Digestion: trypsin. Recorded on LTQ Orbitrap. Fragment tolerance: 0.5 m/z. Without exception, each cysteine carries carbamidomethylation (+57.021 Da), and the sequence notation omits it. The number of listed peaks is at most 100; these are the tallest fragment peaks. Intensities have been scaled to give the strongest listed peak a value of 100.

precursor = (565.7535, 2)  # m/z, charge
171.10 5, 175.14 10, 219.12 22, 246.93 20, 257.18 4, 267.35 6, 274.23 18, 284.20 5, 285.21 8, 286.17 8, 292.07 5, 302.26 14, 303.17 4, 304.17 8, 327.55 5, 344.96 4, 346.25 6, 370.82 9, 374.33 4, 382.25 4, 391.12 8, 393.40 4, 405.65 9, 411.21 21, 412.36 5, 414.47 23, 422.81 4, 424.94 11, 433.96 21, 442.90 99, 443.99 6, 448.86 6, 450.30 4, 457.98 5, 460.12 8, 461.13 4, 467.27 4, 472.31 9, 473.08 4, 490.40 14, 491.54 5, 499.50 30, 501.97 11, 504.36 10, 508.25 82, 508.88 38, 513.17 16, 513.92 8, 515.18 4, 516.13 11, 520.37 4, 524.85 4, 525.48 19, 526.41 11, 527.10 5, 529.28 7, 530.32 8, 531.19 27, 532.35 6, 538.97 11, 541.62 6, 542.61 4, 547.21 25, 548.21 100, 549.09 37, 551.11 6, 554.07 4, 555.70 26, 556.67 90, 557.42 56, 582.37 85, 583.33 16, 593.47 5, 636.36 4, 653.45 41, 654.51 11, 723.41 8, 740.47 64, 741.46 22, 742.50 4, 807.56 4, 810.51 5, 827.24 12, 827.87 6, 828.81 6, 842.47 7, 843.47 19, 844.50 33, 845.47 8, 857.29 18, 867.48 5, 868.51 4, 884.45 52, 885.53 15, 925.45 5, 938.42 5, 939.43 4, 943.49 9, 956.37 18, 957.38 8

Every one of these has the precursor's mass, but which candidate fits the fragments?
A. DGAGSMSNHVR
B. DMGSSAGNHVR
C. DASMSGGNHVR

DMGSSAGNHVR, option B.

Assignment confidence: 0.99
Assigned peaks: 175.14 is y1, 219.12 is a2, 246.93 is b2, 257.18 is y2-NH3, 274.23 is y2, 286.17 is b3-H2O, 304.17 is b3, 370.82 is y7(2+), 391.12 is b4, 411.21 is y3, 412.36 is y3 M+1, 414.47 is y8(2+), 442.90 is y9(2+), 460.12 is b5-H2O, 508.25 is y10(2+), 525.48 is y4, 531.19 is b6-H2O, 532.35 is b6-H2O M+1, 556.67 is precursor-H2O(2+), 582.37 is y5, 583.33 is y5 M+1, 636.36 is y6-NH3, 653.45 is y6, 654.51 is y6 M+1, 723.41 is y7-NH3, 740.47 is y7, 741.46 is y7 M+1, 827.24 is y8, 857.29 is b9, 867.48 is y9-NH3, 884.45 is y9, 885.53 is y9 M+1, 938.42 is b10-H2O, 956.37 is b10, 957.38 is b10 M+1